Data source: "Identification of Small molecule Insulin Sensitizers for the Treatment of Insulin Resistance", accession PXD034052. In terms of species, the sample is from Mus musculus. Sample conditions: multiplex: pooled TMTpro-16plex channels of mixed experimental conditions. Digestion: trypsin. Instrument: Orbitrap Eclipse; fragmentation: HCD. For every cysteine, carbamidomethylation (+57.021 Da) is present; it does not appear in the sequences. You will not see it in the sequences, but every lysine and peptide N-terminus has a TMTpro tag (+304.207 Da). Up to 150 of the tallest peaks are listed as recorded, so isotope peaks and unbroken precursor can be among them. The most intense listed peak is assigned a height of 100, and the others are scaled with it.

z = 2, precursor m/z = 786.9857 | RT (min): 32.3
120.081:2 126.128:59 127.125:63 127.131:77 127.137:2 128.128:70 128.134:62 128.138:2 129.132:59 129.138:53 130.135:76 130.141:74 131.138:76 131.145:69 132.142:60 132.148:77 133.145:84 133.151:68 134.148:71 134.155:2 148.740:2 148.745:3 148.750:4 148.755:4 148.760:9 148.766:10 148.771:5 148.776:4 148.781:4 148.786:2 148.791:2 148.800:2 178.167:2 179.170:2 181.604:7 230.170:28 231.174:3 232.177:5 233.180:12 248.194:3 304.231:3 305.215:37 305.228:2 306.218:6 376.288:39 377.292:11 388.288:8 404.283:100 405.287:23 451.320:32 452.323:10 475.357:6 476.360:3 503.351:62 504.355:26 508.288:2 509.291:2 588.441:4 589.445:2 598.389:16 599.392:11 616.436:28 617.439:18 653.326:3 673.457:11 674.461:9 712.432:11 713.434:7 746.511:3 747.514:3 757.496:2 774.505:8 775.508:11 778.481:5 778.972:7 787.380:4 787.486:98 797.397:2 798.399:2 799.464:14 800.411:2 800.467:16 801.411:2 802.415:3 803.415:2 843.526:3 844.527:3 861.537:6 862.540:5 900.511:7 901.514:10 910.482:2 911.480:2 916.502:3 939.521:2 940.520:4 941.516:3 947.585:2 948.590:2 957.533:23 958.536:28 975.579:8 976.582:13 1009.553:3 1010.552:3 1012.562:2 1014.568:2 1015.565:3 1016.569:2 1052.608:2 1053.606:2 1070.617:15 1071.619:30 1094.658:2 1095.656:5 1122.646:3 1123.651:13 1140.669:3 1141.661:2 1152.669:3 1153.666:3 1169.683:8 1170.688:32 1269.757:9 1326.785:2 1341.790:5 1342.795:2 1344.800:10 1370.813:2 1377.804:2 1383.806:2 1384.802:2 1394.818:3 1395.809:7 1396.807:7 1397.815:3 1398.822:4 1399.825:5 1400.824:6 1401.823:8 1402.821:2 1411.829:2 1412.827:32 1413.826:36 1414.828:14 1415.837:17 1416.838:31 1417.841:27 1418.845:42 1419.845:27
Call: VVLGTSNFK (confident, 99%)
Formula: C60[13C]14H123N13[15N]4O19
Calculated mass: 1571.9532 Da
Error: +2.3 ppm
Matched intensity: 70%
Backbone bonds with an ion: 8 of 8
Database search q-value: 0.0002
Source protein: Transferrin receptor protein 1 (Tfrc, Q62351)
Order not fixed by the main ion series: none
Labelled peaks:
b1: 404.283
reporter ion: 133.145
reporter ion: 127.131
reporter ion: 132.148
reporter ion: 130.135
reporter ion: 131.138
reporter ion: 130.141
reporter ion: 134.148
reporter ion: 128.128
reporter ion: 131.145
reporter ion: 133.151
reporter ion: 127.125
b2: 503.351
reporter ion: 128.134
reporter ion: 132.142
reporter ion: 126.128
reporter ion: 129.132
reporter ion: 129.138
a1: 376.288
cleaved tag: 305.215
y1: 451.320
b3: 616.436
y6 13C: 958.536
b2 13C: 504.355
y6: 957.533
b1 13C: 405.287
b3 13C: 617.439
y2: 598.389
y7: 1070.617
y4: 799.464
b4: 673.457
y3: 712.432
y2 13C: 599.392
a1 13C: 377.292
y1 13C: 452.323
b4 13C: 674.461
b7: 975.579
b5: 774.505
y8: 1169.683
y3 13C: 713.434
y5: 900.511
a2: 475.357
b6: 861.537
cleaved tag 13C: 306.218
b6 13C: 862.540
a3: 588.441
b8: 1122.646
a5: 746.511
a5 13C: 747.514
y8-NH3 13C: 1153.666
b6-H2O: 843.526
y8-NH3: 1152.669
a2 13C: 476.360
a8: 1094.658
a3 13C: 589.445
Imm-F: 120.081
y6-H2O: 939.521
reporter ion: 134.155
y7-H2O: 1052.608
reporter ion: 128.138
a7: 947.585
reporter ion: 127.137